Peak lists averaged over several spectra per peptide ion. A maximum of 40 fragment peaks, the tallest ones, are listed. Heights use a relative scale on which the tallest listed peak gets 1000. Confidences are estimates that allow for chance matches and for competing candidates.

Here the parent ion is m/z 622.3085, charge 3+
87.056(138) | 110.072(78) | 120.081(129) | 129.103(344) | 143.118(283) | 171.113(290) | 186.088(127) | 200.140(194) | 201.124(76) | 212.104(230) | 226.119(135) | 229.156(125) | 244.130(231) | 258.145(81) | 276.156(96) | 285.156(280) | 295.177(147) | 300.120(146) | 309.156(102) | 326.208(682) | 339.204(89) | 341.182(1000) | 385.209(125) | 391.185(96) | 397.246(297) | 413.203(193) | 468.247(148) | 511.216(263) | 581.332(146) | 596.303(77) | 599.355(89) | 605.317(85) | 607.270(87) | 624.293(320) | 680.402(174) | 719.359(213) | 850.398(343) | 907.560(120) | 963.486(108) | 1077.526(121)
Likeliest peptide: SWESKVANLMNTLDEK
Confidence in the match: 90%
PTMs: none
Chemical formula: C80H129N21O28S
Calculated mass: 1863.9037 Da
Intensity explained: 20%
Bond coverage: 7 of 15
Residues the ladder does not order: S1-A7, T12-L13, E15-K16
Explained peaks: 87.056 imm N | 129.103 y1-H2O | 258.145 y2-H2O | 276.156 y2 | 391.185 y3 | 605.317 y5 | 719.359 y6 | 850.398 y7 | 963.486 y8 | 1077.526 y9

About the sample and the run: This one is from Escherichia coli. These are HCD spectra.